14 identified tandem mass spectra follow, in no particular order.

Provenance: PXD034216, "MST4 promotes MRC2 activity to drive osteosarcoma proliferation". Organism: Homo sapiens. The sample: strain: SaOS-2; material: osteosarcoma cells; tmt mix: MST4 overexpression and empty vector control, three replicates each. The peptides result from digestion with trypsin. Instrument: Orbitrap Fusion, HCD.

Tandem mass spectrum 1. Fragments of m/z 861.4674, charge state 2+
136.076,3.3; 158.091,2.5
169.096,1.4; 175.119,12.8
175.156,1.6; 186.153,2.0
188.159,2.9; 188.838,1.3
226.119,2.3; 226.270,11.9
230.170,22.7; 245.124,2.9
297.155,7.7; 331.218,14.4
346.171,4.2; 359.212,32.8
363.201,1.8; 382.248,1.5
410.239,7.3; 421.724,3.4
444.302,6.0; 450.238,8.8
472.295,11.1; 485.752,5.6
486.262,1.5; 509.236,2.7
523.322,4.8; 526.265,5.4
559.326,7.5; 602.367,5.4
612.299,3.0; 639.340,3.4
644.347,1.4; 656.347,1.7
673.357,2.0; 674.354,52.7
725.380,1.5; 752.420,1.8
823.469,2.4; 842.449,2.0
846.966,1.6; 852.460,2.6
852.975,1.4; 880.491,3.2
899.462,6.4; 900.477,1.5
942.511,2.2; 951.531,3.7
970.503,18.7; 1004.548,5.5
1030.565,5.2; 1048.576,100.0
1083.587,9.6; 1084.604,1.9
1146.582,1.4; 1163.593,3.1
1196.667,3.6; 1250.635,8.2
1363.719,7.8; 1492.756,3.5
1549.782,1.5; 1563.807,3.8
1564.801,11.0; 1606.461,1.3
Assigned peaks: y1 +R = 175.119 | y3 +TS = 363.201 | y4 +Y = 526.265 | y5 +I = 639.340 | y6 +I = 752.420 | y7 +A = 823.469 | y8 +G = 880.491 | y9 +A = 951.531 | y10 +P = 1048.576 | y11 +D = 1163.593 | y12 +S = 1250.635 | y13 +L = 1363.719 | b1 +[TMT6plex]-E = 359.212 | b2 +L = 472.295 | b3 +S = 559.326 | b4 +D = 674.354 | b6 +PA = 842.449 | b7 +G = 899.462 | b8 +A = 970.503 | b9 +I = 1083.587 | b10 +I = 1196.667 | y1-17 = 158.091 | y2-17 = 245.124 | y3-17 = 346.171 | y4-17 = 509.236 | y10-18 = 1030.565 | y11-17 = 1146.582 | y13-18^2 = 673.357 | b4-18 = 656.347 | a1 = 331.218 | a2 = 444.302 | a8 = 942.511 | precursor-18^2 = 852.460 | internal PA = 169.096 | internal PAG = 226.119 | internal PAGA = 297.155 | internal PAGAI = 410.239 | internal PAGAII = 523.322 | imm Y = 136.076 | intact tag = 230.170
Possible peptides:
1. [TMT6plex]-ELSDPAGAIIYTSR	99%
Calculated monoisotopic mass: 1720.9199 Da
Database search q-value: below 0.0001

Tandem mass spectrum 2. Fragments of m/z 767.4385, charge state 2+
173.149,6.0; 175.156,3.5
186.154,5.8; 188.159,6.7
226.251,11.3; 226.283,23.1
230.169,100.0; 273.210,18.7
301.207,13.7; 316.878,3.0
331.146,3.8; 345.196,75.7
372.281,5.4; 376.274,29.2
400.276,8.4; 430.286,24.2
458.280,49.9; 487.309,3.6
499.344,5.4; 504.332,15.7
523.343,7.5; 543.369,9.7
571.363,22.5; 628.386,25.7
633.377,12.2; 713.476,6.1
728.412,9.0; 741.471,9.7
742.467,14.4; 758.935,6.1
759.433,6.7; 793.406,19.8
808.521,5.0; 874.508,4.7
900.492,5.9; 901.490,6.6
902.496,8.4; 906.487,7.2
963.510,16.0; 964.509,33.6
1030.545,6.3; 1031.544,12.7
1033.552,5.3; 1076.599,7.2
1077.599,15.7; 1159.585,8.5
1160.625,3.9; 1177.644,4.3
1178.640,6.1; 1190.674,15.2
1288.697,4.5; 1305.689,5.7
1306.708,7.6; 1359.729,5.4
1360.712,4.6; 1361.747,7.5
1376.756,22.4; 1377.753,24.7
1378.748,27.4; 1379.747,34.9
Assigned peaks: y1 +K[TMT6plex] = 376.274 | y2 +Q = 504.332 | y3 +E = 633.377 | y4 +C[Carbamidomethyl] = 793.406 | y5 +L = 906.487 | y6 +G = 963.510 | y7 +L = 1076.599 | b1 +[TMT6plex]-D = 345.196 | b2 +L = 458.280 | b3 +L = 571.363 | b4 +G = 628.386 | b5 +L = 741.471 | b6 +C[Carbamidomethyl] = 901.490 | b7 +E = 1030.545 | y2-17 = 487.309 | a2 = 430.286 | a3 = 543.369 | a5 = 713.476 | intact tag = 230.169
Possible peptides:
1. [TMT6plex]-DLLGLC[Carbamidomethyl]EQK[TMT6plex]	99%
Calculated monoisotopic mass: 1532.8638 Da
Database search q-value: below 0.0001

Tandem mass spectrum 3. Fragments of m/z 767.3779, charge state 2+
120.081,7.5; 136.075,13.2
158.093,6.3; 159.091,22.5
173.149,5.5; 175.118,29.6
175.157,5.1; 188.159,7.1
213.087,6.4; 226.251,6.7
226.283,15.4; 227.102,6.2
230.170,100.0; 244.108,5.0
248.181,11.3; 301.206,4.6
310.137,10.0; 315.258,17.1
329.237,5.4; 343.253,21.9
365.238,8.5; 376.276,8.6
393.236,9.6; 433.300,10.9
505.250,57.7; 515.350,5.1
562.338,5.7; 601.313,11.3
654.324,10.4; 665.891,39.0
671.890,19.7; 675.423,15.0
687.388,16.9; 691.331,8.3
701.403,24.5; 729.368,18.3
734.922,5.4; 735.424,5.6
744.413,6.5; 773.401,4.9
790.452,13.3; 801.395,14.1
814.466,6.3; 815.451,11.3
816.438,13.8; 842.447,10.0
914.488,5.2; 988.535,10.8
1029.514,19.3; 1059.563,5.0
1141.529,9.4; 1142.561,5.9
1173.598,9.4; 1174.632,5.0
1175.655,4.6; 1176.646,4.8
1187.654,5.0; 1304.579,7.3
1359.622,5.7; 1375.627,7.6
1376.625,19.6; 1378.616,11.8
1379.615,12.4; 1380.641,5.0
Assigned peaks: y1 +R = 175.118 | y4 +SGW = 505.250 | y10 = 1141.529 | b1 +[TMT6plex]-Y = 393.236 | b4 +SSS = 654.324 | b5 +F = 801.395 | b6 +L = 914.488 | b7 +D = 1029.514 | b10 +SGW = 1359.622 | y1-17 = 158.093 | a1 = 365.238 | a5 = 773.401 | imm F = 120.081 | imm Y = 136.075 | imm W = 159.091 | intact tag = 230.170
Possible peptides:
1. [TMT6plex]-YSSSFLDSGWR	99%
Calculated monoisotopic mass: 1532.7462 Da
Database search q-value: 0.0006

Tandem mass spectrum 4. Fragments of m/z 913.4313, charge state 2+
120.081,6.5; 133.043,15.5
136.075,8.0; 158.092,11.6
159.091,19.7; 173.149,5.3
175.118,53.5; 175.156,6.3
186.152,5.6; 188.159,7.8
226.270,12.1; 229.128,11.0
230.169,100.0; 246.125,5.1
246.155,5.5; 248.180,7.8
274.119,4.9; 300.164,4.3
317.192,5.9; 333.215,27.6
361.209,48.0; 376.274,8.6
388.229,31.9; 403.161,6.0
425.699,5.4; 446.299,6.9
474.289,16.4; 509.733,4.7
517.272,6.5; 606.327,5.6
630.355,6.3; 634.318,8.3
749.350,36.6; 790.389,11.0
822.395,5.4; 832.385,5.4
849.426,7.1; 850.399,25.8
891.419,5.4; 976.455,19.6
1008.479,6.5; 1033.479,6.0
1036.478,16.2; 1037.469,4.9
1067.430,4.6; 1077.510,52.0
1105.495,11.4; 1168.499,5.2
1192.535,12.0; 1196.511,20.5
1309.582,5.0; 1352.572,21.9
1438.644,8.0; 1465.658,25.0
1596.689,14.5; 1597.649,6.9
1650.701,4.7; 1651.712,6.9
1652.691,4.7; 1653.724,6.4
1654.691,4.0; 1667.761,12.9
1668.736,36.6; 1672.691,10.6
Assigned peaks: y1 +R = 175.118 | y2 +A = 246.155 | y3 +A = 317.192 | y4 +A = 388.229 | y5 +E = 517.272 | y6 +I = 630.355 | y7 +C[Carbamidomethyl] = 790.389 | y8 +W = 976.455 | y9 +T = 1077.510 | y10 +D = 1192.535 | y11 +C[Carbamidomethyl] = 1352.572 | y12 +L = 1465.658 | b1 +[TMT6plex]-M = 361.209 | b2 +L = 474.289 | b3 +C[Carbamidomethyl] = 634.318 | b4 +D = 749.350 | b5 +T = 850.399 | b6 +W = 1036.478 | b7 +C[Carbamidomethyl] = 1196.511 | b8 +I = 1309.582 | b9 +E = 1438.644 | y1-17 = 158.092 | y2-17 = 229.128 | y3-17 = 300.164 | b5-18 = 832.385 | a1 = 333.215 | a2 = 446.299 | a3 = 606.327 | a6 = 1008.479 | internal LC[Carbamidomethyl]-28 = 246.125 | internal LC[Carbamidomethyl] = 274.119 | internal DTW = 403.161 | imm C(cam) = 133.043 | imm W = 159.091 | intact tag = 230.169
Possible peptides:
1. [TMT6plex]-MLC[Carbamidomethyl]DTWC[Carbamidomethyl]IEAAAR	99%
Calculated monoisotopic mass: 1824.8524 Da
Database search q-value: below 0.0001

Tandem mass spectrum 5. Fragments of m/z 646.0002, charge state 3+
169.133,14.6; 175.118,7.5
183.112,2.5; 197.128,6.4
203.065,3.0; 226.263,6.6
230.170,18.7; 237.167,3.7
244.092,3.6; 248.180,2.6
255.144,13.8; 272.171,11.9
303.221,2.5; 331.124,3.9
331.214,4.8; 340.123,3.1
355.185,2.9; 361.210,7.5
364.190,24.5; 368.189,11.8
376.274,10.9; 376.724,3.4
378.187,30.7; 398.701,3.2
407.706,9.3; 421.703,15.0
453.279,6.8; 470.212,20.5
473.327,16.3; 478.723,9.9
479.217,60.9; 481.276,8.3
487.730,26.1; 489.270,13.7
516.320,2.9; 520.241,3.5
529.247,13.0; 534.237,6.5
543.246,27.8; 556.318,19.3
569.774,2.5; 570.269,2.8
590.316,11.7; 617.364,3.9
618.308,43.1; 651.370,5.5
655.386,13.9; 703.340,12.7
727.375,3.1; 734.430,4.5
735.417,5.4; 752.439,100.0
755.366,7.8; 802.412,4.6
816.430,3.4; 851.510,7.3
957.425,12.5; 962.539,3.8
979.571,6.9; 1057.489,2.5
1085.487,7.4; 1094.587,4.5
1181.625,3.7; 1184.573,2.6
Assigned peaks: y1 +R = 175.118 | y2 +P = 272.171 | y5 +GNI = 556.318 | y6 +V = 655.386 | y7 +P = 752.439 | y7^2 = 376.724 | y8 +V = 851.510 | y9 +Q = 979.571 | y10 +D = 1094.587 | y11 +S = 1181.625 | b1 +[TMT6plex]-M = 361.210 | b2 +Q = 489.270 | b3 +E = 618.308 | b4 +H = 755.366 | b4^2 = 378.187 | b5^2 +S = 421.703 | b6 +D = 957.425 | b6^2 = 479.217 | b7 +Q = 1085.487 | b7^2 = 543.246 | y2-17 = 255.144 | y7-17 = 735.417 | y9-17 = 962.539 | b6-18^2 = 470.212 | b7-18^2 = 534.237 | a3 = 590.316 | a4 = 727.375 | a7 = 1057.489 | internal VP-28 = 169.133 | internal VP = 197.128 | internal SD = 203.065 | internal DQ = 244.092 | internal SDQ = 331.124 | internal HSD = 340.123 | internal PVGN = 368.189 | internal PVGNI = 481.276 | intact tag = 230.170
Possible peptides:
1. [TMT6plex]-MQEHSDQVPVGNIPR	99%
Calculated monoisotopic mass: 1934.9835 Da
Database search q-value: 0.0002

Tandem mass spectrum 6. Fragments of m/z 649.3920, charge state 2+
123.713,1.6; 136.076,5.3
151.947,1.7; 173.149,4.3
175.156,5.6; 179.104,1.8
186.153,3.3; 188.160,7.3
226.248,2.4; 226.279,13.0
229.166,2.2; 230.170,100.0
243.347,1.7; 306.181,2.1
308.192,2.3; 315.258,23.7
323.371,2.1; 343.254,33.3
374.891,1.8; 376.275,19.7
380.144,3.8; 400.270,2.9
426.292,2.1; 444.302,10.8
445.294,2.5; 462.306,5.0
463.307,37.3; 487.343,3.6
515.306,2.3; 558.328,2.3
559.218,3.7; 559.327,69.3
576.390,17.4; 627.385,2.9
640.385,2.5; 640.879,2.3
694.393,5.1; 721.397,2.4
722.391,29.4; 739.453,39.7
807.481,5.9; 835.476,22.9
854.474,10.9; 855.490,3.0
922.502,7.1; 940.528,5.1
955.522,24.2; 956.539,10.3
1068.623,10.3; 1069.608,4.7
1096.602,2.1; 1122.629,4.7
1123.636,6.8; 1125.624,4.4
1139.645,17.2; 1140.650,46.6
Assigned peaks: y1 +K[TMT6plex] = 376.275 | y2 +S = 463.307 | y3 +I = 576.390 | y4 +Y = 739.453 | y5 +D = 854.474 | y6 +T = 955.522 | b1 +[TMT6plex]-L = 343.254 | b2 +T = 444.302 | b3 +D = 559.327 | b4 +Y = 722.391 | b5 +I = 835.476 | b6 +S = 922.502 | y2-18 = 445.294 | b2-18 = 426.292 | a1 = 315.258 | a4 = 694.393 | a5 = 807.481 | precursor-18^2 = 640.385 | precursor-17^2 = 640.879 | internal TDY = 380.144 | imm Y = 136.076 | intact tag = 230.170
Possible peptides:
1. [TMT6plex]-LTDYISK[TMT6plex]	99%
Calculated monoisotopic mass: 1296.7695 Da
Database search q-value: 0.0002

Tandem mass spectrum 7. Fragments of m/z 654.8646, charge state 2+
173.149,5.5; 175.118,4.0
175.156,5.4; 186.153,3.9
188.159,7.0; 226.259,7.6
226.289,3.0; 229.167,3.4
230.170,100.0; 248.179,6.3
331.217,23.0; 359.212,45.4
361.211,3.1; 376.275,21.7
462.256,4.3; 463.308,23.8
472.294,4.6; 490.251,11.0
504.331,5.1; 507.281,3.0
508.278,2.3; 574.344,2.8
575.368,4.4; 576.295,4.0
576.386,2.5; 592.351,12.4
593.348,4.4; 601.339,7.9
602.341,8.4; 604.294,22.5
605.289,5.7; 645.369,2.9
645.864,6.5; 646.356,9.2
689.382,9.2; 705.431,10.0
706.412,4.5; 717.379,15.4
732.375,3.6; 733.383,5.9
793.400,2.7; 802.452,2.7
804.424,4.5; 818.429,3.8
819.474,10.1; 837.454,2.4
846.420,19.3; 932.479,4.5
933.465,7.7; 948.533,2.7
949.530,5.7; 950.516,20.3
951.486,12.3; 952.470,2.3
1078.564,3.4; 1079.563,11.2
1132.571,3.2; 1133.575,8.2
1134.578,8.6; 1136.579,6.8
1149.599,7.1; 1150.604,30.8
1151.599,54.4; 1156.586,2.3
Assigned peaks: y1 +K[TMT6plex] = 376.275 | y2 +S = 463.308 | y3 +E = 592.351 | y4 +L = 705.431 | y5 +N = 819.474 | y6 +M = 950.516 | b1 +[TMT6plex]-E = 359.212 | b2 +M = 490.251 | b3 +N = 604.294 | b4 +L = 717.379 | b5 +E = 846.420 | y3-18 = 574.344 | y5-17 = 802.452 | a1 = 331.217 | a2 = 462.256 | a3 = 576.295 | a4 = 689.382 | a5 = 818.429 | precursor-18^2 = 645.864 | precursor-17^2 = 646.356 | intact tag = 230.170
Possible peptides:
1. [TMT6plex]-EMNLESK[TMT6plex]	99%
Calculated monoisotopic mass: 1307.7161 Da
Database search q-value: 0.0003

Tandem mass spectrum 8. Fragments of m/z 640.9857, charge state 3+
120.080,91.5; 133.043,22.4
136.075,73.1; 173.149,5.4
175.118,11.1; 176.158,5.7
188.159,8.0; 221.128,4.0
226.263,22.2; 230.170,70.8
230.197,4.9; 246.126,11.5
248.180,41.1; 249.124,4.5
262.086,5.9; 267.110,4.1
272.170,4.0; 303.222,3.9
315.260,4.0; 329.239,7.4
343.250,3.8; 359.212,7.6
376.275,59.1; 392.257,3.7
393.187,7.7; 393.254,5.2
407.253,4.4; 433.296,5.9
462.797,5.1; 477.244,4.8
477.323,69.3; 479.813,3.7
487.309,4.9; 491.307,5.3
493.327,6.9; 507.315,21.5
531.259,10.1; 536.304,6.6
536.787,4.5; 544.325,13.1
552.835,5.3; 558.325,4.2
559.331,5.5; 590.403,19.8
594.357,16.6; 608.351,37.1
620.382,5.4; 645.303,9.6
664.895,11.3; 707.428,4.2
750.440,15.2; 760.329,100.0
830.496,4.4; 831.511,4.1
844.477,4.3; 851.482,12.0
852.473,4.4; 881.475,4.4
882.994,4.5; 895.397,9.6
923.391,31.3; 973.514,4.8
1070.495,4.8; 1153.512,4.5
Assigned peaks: y1 +K[TMT6plex] = 376.275 | y2 +T = 477.323 | y3 +I = 590.403 | y4 +C[Carbamidomethyl] = 750.440 | y5 +T = 851.482 | b1 +[TMT6plex]-E = 359.212 | b3 +GD = 531.259 | b4 +N = 645.303 | b5 +D = 760.329 | b6 +Y = 923.391 | a6 = 895.397 | internal FT-28 = 221.128 | internal FT = 249.124 | internal TC[Carbamidomethyl] = 262.086 | imm F = 120.080 | imm C(cam) = 133.043 | imm Y = 136.075 | intact tag = 230.170
Possible peptides:
1. [TMT6plex]-EGDNDYFTC[Carbamidomethyl]ITK[TMT6plex]	99%
Calculated monoisotopic mass: 1919.9341 Da
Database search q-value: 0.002

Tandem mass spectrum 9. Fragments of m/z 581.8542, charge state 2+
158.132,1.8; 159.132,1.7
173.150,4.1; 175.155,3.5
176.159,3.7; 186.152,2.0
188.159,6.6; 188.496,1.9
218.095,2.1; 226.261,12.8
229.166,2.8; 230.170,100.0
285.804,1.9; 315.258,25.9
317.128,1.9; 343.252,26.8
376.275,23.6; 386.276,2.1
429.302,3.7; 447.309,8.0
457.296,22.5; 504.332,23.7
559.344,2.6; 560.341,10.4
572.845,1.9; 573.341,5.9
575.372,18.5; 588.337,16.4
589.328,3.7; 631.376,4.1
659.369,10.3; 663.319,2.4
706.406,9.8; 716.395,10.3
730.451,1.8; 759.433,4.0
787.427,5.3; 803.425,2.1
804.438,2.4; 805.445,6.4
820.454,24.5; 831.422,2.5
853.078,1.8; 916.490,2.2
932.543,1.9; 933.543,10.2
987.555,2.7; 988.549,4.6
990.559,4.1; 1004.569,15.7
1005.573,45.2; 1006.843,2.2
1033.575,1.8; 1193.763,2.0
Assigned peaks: y1 +K[TMT6plex] = 376.275 | y2 +A = 447.309 | y3 +G = 504.332 | y4 +A = 575.372 | y5 +M = 706.406 | y6 +N = 820.454 | b1 +[TMT6plex]-I = 343.252 | b2 +N = 457.296 | b3 +M = 588.337 | b4 +A = 659.369 | b5 +G = 716.395 | b6 +A = 787.427 | y6-17 = 803.425 | a1 = 315.258 | a2 = 429.302 | a3 = 560.341 | a4 = 631.376 | a6 = 759.433 | precursor-18^2 = 572.845 | precursor-17^2 = 573.341 | internal NMA = 317.128 | intact tag = 230.170
Possible peptides:
1. [TMT6plex]-INMAGAK[TMT6plex]	95%
Calculated monoisotopic mass: 1161.6946 Da
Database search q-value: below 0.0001

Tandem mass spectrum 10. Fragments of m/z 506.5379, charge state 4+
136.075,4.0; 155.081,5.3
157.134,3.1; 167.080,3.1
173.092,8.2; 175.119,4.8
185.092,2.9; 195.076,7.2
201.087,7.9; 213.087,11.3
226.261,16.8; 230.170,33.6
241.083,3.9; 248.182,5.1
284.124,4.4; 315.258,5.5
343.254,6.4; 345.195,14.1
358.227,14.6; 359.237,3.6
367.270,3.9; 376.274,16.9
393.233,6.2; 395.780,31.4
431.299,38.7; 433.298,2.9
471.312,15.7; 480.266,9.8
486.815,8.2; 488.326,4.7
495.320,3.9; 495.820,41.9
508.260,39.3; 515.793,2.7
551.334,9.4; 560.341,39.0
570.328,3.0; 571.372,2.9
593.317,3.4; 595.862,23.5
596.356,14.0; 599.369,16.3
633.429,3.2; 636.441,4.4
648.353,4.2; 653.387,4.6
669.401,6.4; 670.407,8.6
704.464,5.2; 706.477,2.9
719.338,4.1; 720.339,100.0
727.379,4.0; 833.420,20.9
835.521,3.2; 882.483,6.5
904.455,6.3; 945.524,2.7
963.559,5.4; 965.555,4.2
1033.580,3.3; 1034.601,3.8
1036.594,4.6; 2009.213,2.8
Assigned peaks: y1 +K[TMT6plex] = 376.274 | y2^2 +K[TMT6plex] = 367.270 | y3^2 +G = 395.780 | y4^2 +A = 431.299 | y5^2 +E = 495.820 | y6^2 +E = 560.341 | y7^2 +A = 595.862 | b1 +[TMT6plex]-D = 345.195 | b2 +Y = 508.260 | b4 +PD = 720.339 | b5 +L = 833.420 | b6 +A = 904.455 | y5-18^2 = 486.815 | y6-18^2 = 551.334 | a2 = 480.266 | internal AE-28 = 173.092 | internal PD-28 = 185.092 | internal AE = 201.087 | internal PD = 213.087 | imm Y = 136.075 | intact tag = 230.170
Possible peptides:
1. [TMT6plex]-DYPDLAEEAGK[TMT6plex]K[TMT6plex]	99%
Calculated monoisotopic mass: 2022.1242 Da
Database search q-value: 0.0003

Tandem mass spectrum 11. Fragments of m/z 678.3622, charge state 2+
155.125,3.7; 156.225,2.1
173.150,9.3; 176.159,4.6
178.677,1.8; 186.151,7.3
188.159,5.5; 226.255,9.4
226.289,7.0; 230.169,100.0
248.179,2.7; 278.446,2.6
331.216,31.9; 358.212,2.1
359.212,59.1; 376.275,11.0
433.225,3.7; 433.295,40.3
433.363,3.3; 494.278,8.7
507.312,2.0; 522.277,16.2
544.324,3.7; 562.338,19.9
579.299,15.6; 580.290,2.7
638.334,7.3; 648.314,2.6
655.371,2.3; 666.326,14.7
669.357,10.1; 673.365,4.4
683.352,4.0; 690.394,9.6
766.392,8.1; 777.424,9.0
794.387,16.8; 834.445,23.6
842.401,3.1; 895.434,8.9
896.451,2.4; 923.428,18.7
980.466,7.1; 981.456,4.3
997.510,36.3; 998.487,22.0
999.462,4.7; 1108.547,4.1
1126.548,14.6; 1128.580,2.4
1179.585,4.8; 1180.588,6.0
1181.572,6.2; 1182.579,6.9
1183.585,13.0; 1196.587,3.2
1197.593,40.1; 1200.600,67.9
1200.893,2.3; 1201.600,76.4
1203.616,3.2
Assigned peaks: y1 +K[TMT6plex] = 376.275 | y2 +G = 433.295 | y3 +E = 562.338 | y4 +Q = 690.394 | y5 +S = 777.424 | y6 +G = 834.445 | y7 +Y = 997.510 | b1 +[TMT6plex]-E = 359.212 | b2 +Y = 522.277 | b3 +G = 579.299 | b4 +S = 666.326 | b5 +Q = 794.387 | b6 +E = 923.428 | b7 +G = 980.466 | y3-18 = 544.324 | y4-17 = 673.365 | b4-18 = 648.314 | a1 = 331.216 | a2 = 494.278 | a4 = 638.334 | a5 = 766.392 | a6 = 895.434 | precursor-18^2 = 669.357 | intact tag = 230.169
Possible peptides:
1. [TMT6plex]-EYGSQEGK[TMT6plex]	99%
Calculated monoisotopic mass: 1354.7134 Da
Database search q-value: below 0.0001

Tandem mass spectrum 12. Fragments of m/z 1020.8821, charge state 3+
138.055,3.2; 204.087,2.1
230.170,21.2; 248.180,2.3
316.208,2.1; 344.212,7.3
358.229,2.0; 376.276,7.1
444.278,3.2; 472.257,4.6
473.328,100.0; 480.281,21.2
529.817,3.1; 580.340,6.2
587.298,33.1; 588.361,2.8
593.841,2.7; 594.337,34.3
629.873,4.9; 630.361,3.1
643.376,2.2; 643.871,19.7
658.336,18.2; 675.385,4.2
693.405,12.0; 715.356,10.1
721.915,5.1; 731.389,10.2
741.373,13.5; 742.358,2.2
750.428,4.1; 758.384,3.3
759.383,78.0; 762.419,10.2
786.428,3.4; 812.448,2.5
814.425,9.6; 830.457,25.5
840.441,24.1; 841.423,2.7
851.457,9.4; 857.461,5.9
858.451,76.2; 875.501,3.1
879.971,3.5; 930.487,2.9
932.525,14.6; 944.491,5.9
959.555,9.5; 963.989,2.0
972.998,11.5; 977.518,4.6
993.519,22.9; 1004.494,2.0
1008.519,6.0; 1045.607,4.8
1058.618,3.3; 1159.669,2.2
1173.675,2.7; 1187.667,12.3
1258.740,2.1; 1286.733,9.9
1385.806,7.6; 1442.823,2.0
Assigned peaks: y1 +K[TMT6plex] = 376.276 | y2 +P = 473.328 | y4 +SD = 675.385 | y5 +S = 762.419 | y6 +L = 875.501 | y7 +G = 932.525 | y8 +I = 1045.607 | y10 +GA = 1173.675 | b1 +[TMT6plex]-Q = 358.229 | b4 +K[TMT6plex]ED = 959.555 | b4^2 = 480.281 | b5 +V = 1058.618 | b5^2 = 529.817 | b6 +E = 1187.667 | b6^2 = 594.337 | b7 +V = 1286.733 | b7^2 = 643.871 | b8 +V = 1385.806 | b8^2 = 693.405 | b9 +G = 1442.823 | b9^2 = 721.915 | b10^2 +G = 750.428 | b12^2 +SD = 851.457 | b13^2 +G = 879.971 | b14^2 +E = 944.491 | b15^2 +G = 972.998 | b16^2 +A = 1008.519 | b15-18^2 = 963.989 | a6 = 1159.669 | a7 = 1258.740 | intact tag = 230.170
Possible peptides:
1. [TMT6plex]-QK[TMT6plex]EDVEVVGGSDGEGAIGLSSDPK[TMT6plex]	99%
Calculated monoisotopic mass: 3059.6231 Da
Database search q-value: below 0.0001

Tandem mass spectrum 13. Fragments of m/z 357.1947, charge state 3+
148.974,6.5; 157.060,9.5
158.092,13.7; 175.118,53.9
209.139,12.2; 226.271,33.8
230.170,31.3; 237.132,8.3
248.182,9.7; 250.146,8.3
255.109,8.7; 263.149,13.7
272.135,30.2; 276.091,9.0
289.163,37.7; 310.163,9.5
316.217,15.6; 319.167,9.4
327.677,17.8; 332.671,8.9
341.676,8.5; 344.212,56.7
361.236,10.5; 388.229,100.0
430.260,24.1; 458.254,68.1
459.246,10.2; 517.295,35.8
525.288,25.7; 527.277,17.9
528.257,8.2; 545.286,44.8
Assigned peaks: y1 +R = 175.118 | y2 +N = 289.163 | y3 +V = 388.229 | y4 +H = 525.288 | y4^2 = 263.149 | b1 +[TMT6plex]-N = 344.212 | b2 +N = 458.254 | b3 +S = 545.286 | b4^2 +H = 341.676 | y1-17 = 158.092 | y2-17 = 272.135 | b3-18 = 527.277 | b3-17 = 528.257 | b4-18^2 = 332.671 | a1 = 316.217 | a2 = 430.260 | a3 = 517.295 | internal HV-28 = 209.139 | internal HV = 237.132 | intact tag = 230.170
Possible peptides:
1. [TMT6plex]-NNSHVNR	99%
Calculated monoisotopic mass: 1068.5627 Da
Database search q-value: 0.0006

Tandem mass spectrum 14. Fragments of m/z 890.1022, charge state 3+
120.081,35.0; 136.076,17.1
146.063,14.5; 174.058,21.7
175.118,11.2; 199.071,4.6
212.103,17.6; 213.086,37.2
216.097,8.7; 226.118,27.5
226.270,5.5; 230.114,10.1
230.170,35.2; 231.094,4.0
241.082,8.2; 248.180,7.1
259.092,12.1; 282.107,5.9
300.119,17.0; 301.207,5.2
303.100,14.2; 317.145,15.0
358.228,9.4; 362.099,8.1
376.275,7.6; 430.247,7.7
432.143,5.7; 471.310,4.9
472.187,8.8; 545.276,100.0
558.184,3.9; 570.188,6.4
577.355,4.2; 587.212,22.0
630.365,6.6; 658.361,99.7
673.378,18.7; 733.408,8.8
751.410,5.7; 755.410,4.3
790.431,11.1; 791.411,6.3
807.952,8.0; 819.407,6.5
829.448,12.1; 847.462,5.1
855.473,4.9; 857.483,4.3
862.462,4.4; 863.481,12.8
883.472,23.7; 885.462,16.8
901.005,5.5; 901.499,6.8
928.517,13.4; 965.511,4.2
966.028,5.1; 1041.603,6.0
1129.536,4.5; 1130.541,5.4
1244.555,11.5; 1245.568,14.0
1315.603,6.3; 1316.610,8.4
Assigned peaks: y1 +R = 175.118 | y5 = 673.378 | y7 +PD = 885.462 | y10^2 +C[Carbamidomethyl]VK[TMT6plex] = 751.410 | y11^2 +L = 807.952 | y12^2 +V = 857.483 | y13^2 +S = 901.005 | b1 +[Acetyl]-M = 174.058 | b2 +E = 303.100 | b3 +E = 432.143 | b5-18 = 558.184 | a1 = 146.063 | imm Y = 136.076 | intact tag = 230.170 | y13^2 13C = 901.499
Possible peptides:
1. [Acetyl]-MEESGYESVLC[Carbamidomethyl]VK[TMT6plex]PDVHVYR	99%
Calculated monoisotopic mass: 2667.2876 Da
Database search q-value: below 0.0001